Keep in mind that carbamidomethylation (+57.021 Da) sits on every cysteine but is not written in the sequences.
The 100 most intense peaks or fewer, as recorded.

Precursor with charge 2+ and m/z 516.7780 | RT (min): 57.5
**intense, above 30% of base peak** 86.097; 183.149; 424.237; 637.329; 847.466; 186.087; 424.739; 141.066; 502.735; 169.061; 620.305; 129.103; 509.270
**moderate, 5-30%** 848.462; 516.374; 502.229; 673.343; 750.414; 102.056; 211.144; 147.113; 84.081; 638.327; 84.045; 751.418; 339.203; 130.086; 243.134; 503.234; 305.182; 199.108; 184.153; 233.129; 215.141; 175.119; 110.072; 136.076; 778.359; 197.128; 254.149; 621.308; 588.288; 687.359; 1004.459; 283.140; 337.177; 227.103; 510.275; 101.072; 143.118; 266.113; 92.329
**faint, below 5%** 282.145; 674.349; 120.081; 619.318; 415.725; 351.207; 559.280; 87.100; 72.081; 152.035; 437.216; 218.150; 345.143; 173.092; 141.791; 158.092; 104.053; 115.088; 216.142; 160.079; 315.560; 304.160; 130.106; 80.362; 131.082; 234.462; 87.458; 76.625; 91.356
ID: ANPIQGFSAK
Assignment confidence: 99%
PTMs: none
Theoretical neutral mass: 1031.5400 Da
Matched intensity: 69%
Bonds covered: 7 of 9
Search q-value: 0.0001
Species: Mus musculus
Order taken from the database: A1-N2, G6-F7
Peak annotations: imm. Q-NH3 84.05, imm. K-NH3 84.08, imm. L/I 86.10, imm. L/I 13C 87.10, imm. Q 101.07, imm. F 120.08, y1-H2O 129.10, y1-NH3 130.09, y1-H2O 13C 130.11, y1 147.11, a2 158.09, b2-NH3 169.06, PI-CO internal 183.15, PI-CO internal 13C 184.15, b2 186.09, PI internal 211.14, y2 218.15, b3-NH3 266.11, b3 283.14, y3 305.18, PIQ internal 339.20, y8-NH3^2 415.73, y8^2 424.24, y8^2 13C 424.74, y5 509.27, y5 13C 510.28, y6-H2O 619.32, y6-NH3 620.31, y6-NH3 13C 621.31, y6 637.33, y6 13C 638.33, y7 750.41, y7 13C 751.42, y8 847.47, y8 13C 848.46

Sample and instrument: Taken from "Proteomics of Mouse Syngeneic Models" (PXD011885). The sample analysed here came from Mus musculus. Ten commonly used mouse syngeneic tumor models were characterised by proteomics, alongside genomics and transcriptomics, to compare them with human tumors for immuno-oncology model selection. Cells grown in vitro and tumors grown in immunocompetent strain-matched mice were split into membrane-enriched and soluble fractions. These runs are membrane fractions, one per model. Experimental condition: strain: 4T1; tumor type: breast cancer; extract: membrane-enriched fraction. The sample was digested using trypsin. These are HCD spectra acquired on Q Exactive.